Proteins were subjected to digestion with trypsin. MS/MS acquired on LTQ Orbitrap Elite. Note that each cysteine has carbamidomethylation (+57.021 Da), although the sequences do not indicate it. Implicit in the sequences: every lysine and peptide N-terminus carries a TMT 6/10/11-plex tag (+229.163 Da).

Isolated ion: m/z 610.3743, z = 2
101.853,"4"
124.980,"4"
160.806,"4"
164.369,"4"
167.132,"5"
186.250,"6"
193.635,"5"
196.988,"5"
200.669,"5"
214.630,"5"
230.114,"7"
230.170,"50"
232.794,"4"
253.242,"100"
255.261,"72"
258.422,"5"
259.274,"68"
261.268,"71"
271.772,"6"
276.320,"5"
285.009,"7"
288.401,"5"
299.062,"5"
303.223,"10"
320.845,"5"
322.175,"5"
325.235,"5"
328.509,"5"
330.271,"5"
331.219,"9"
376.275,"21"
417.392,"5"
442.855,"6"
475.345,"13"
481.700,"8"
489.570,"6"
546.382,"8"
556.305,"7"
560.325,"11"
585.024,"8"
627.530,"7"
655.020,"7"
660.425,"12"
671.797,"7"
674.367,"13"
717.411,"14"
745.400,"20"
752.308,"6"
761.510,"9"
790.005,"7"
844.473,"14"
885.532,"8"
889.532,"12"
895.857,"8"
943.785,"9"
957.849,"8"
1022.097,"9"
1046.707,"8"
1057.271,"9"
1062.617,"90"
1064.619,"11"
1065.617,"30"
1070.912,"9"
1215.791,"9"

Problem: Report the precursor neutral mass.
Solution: It comes to 1218.734 Da, via (m/z − 1.00728) × 2.

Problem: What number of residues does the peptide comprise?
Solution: Its length is 7 residues.

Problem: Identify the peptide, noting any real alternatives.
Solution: TTQNAVK, probability 98%

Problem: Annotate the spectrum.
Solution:
230.170  tag ion
303.223  a1
331.219  b1
376.275  y1
475.345  y2
546.382  y3
560.325  b3
660.425  y4
674.367  b4
717.411  a5
745.400  b5
844.473  b6
889.532  y6